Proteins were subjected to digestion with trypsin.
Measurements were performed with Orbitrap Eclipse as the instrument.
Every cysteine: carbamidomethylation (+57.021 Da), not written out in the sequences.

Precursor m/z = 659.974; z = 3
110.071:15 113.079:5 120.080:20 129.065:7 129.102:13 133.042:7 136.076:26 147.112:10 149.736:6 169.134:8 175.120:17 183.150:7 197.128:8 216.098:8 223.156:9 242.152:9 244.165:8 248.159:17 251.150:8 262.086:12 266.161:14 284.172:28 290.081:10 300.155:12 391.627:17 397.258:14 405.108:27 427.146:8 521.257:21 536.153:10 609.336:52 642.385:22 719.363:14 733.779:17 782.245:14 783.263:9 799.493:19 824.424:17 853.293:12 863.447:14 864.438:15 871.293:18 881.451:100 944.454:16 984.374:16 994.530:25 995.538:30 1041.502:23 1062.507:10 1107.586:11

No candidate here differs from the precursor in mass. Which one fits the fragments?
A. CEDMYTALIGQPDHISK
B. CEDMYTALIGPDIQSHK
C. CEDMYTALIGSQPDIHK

C
Matches among the b and y ions: 9 for A, 10 for B and 12 for C.

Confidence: very high
Peaks accounted for:
m/z 110.071: H immonium
m/z 129.102: y1-H2O
m/z 133.042: a1
m/z 136.076: Y immonium
m/z 147.112: y1
m/z 216.098: int SQ
m/z 223.156: int IH-CO
m/z 251.150: int IH
m/z 262.086: a2
m/z 266.161: y2-H2O
m/z 284.172: y2
m/z 290.081: b2
m/z 397.258: y3
m/z 405.108: b3
m/z 536.153: b4
m/z 609.336: y5
m/z 782.245: b6-H2O
m/z 824.424: y7
m/z 853.293: b7-H2O
m/z 863.447: y8-H2O
m/z 871.293: b7
m/z 881.451: y8
m/z 984.374: b8
m/z 994.530: y9
m/z 995.538: y9 M+1